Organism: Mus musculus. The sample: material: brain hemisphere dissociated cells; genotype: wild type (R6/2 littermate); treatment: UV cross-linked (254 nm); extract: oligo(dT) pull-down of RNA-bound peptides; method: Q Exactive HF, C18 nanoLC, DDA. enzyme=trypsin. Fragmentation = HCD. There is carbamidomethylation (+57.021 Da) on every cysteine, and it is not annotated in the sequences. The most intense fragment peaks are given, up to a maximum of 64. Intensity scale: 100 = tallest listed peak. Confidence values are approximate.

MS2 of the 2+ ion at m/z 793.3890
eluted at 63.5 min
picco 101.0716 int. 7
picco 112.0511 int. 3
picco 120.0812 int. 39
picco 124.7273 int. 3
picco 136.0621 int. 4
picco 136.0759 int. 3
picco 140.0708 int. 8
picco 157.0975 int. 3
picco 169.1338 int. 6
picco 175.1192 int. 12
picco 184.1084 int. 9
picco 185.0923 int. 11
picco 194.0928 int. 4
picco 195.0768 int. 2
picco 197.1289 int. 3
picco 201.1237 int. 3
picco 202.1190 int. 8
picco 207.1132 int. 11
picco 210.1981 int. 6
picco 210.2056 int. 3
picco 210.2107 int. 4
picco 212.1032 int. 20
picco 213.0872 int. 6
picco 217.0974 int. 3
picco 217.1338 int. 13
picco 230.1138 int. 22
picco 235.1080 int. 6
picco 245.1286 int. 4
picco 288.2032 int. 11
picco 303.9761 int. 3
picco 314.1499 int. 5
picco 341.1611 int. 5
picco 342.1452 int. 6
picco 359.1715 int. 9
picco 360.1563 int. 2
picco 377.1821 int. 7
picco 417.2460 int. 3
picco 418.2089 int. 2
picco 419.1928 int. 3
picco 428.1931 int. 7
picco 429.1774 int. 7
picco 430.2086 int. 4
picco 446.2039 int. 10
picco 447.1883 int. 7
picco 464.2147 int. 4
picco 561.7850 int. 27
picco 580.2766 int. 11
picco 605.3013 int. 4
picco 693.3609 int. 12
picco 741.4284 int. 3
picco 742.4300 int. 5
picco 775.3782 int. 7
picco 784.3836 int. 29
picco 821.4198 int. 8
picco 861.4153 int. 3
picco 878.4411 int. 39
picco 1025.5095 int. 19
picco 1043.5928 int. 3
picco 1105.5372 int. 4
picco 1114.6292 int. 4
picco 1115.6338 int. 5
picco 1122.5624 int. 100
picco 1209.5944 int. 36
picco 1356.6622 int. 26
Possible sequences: {"QTFSPFGQIM[+31.9898]EIR": 0.90}
Modified residues: dioxidation on M10 | Molecular formula: C70H108N18O22S | Calculated mass: 1584.7606 Da | Share of listed intensity explained: 81% | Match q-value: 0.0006 | Neutral mass: 1584.763 Da | Order not fixed by the main ion series: Q1-T2
Peak annotations:
picco 101.0716 int. 7 [a1]
picco 112.0511 int. 3 [?]
picco 120.0812 int. 39 [Imm-F]
picco 124.7273 int. 3 [?]
picco 136.0621 int. 4 [?]
picco 136.0759 int. 3 [?]
picco 140.0708 int. 8 [?]
picco 157.0975 int. 3 [int SP-28]
picco 169.1338 int. 6 [?]
picco 175.1192 int. 12 [y1]
picco 184.1084 int. 9 [?]
picco 185.0923 int. 11 [int SP]
picco 194.0928 int. 4 [?]
picco 195.0768 int. 2 [?]
picco 197.1289 int. 3 [?]
picco 201.1237 int. 3 [?]
picco 202.1190 int. 8 [a2]
picco 207.1132 int. 11 [int FS-28]
picco 210.1981 int. 6 [?]
picco 210.2056 int. 3 [?]
picco 210.2107 int. 4 [?]
picco 212.1032 int. 20 [b2-18]
picco 213.0872 int. 6 [b2-17]
picco 217.0974 int. 3 [int FS-18]
picco 217.1338 int. 13 [int PF-28]
picco 230.1138 int. 22 [b2]
picco 235.1080 int. 6 [int FS]
picco 245.1286 int. 4 [int PF]
picco 288.2032 int. 11 [y2]
picco 303.9761 int. 3 [?]
picco 314.1499 int. 5 [?]
picco 341.1611 int. 5 [?]
picco 342.1452 int. 6 [?]
picco 359.1715 int. 9 [b3-18]
picco 360.1563 int. 2 [b3-17]
picco 377.1821 int. 7 [b3]
picco 417.2460 int. 3 [y3]
picco 418.2089 int. 2 [?]
picco 419.1928 int. 3 [?]
picco 428.1931 int. 7 [?]
picco 429.1774 int. 7 [?]
picco 430.2086 int. 4 [int PFGQ]
picco 446.2039 int. 10 [b4-18]
picco 447.1883 int. 7 [b4-17]
picco 464.2147 int. 4 [b4]
picco 561.7850 int. 27 [y9^2]
picco 580.2766 int. 11 [y4]
picco 605.3013 int. 4 [y10^2]
picco 693.3609 int. 12 [y5]
picco 741.4284 int. 3 [?]
picco 742.4300 int. 5 [?]
picco 775.3782 int. 7 [?]
picco 784.3836 int. 29 [prec-18^2]
picco 821.4198 int. 8 [y6]
picco 861.4153 int. 3 [y7-17]
picco 878.4411 int. 39 [y7]
picco 1025.5095 int. 19 [y8]
picco 1043.5928 int. 3 [?]
picco 1105.5372 int. 4 [y9-17]
picco 1114.6292 int. 4 [?]
picco 1115.6338 int. 5 [?]
picco 1122.5624 int. 100 [y9]
picco 1209.5944 int. 36 [y10]
picco 1356.6622 int. 26 [y11]